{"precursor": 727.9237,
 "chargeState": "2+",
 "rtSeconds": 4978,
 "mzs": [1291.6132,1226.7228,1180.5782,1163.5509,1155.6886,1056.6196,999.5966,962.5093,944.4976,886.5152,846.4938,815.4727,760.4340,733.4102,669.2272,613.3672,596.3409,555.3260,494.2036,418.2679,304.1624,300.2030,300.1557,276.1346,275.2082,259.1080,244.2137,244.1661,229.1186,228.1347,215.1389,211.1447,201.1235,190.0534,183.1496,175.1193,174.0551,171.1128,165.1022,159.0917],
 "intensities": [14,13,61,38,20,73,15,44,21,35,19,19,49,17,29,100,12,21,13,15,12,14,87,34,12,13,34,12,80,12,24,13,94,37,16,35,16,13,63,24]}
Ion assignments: y_4 418.2679 | y_5 555.3260 | y_7 815.4727 | y_8 886.5152 | y_9 999.5966 | y_10 1056.6196 | y_11 1155.6886 | y_12 1226.7228 | b_2 229.1186 | b_3 300.1557 | a_2 201.1235 | internal-AVG 228.1347
Rank 1: DIAVGLAFIHSLAK [0.99]
Molecular formula: C68H111N17O18
Theoretical neutral mass: 1453.8293 Da
Precursor error: +2.4 ppm
Matched intensity: 38%
Bond coverage: 8 of 13
Protein: SH2-protein kinase domain containing protein (EHI_055990, C4M7B9)
Observed mass: 1453.833 Da

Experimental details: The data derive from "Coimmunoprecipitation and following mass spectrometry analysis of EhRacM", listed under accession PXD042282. The sample was prepared from Entamoeba histolytica HM-1:IMSS. Recorded for this sample: strain: HM-1:IMSS; material: trophozoites; genotype: HA-EhRacM overexpression; treatment: DSP crosslinking; medium: BIS medium; extract: anti-HA co-immunoprecipitation eluate. The proteins underwent trypsin digestion. Source instrument: Orbitrap Fusion Lumos.